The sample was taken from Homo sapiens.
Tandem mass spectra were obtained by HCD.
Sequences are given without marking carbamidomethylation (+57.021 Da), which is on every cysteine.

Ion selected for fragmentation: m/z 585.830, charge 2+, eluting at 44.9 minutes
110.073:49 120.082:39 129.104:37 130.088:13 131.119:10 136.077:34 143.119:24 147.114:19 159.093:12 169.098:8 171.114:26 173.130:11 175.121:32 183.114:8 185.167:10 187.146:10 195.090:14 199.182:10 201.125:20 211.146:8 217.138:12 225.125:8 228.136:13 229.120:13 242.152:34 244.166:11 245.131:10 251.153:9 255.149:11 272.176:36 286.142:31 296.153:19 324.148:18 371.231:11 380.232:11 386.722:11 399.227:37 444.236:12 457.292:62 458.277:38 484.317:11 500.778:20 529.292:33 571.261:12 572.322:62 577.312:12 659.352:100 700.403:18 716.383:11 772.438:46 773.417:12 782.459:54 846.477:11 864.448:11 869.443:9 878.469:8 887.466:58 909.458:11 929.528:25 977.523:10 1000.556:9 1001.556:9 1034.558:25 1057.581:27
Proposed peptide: IGLDLSN(deam)GKPR
Conf.: 99%
Could also be: none close
Formula: C50H87N15O17
Calculated mass: 1169.6404 Da
Species: Homo sapiens
Observed mass: 1169.645 Da
Peak assignments:
659.352,y6
457.292,y4
572.322,y5
887.466,y8
772.438,y7
399.227,b4
272.176,y2
529.292,y10^2+
175.121,y1
286.142,int. GLD
1057.581,y10
171.114,b2
143.119,a2
201.125,int. LS
500.778,y9^2+
229.120,int. LD
444.236,y8^2+
371.231,a4
255.149,y2-NH3
173.130,int. LS-CO
386.722,y7^2+
1001.556,y9 isotope
1000.556,y9
183.114,int. LS-H2O